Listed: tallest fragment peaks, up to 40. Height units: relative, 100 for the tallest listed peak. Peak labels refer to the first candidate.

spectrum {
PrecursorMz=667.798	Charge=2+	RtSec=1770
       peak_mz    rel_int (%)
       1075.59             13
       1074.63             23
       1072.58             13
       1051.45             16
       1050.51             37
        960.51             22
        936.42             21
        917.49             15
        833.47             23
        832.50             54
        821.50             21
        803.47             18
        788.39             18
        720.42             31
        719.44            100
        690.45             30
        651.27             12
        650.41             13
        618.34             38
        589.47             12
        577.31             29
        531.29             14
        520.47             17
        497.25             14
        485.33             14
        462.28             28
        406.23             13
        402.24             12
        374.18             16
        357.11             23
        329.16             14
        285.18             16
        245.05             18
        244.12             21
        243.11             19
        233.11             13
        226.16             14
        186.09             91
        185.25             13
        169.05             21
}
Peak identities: b2-NH3 169.05, b2 186.09, b3 285.18, y4 462.28, b5-NH3 497.25, y5 577.31, y6 690.45, y7-H2O 803.47, y7 821.50, y8 936.42, y9 1050.51, y9+i 1051.45, b10 1072.58
Peptide call: ANVNDMLDKAED (confidence 0.99)
Modifications: none; Formula: C53H87N15O23S; Calculated monoisotopic mass: 1333.5820 Da; Cleavages seen: 8 of 11; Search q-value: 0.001; Measured neutral mass: 1333.581 Da; Termini: one end was not made by the enzyme; Order taken from the database: A1-N2, K9-A10, E11-D12

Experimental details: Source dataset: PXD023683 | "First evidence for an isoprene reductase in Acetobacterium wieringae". Conditions of this sample: organism: enrichment culture (Acetobacterium wieringae and Comamonas sp.); material: cells; medium: H2/bicarbonate minimal medium; treatment: no isoprene; time: 10 days. The peptides come from proteins digested with trypsin. Fragment spectra were generated by HCD and measured on Orbitrap Fusion Lumos. Fragment m/z values are accurate only to about 0.5.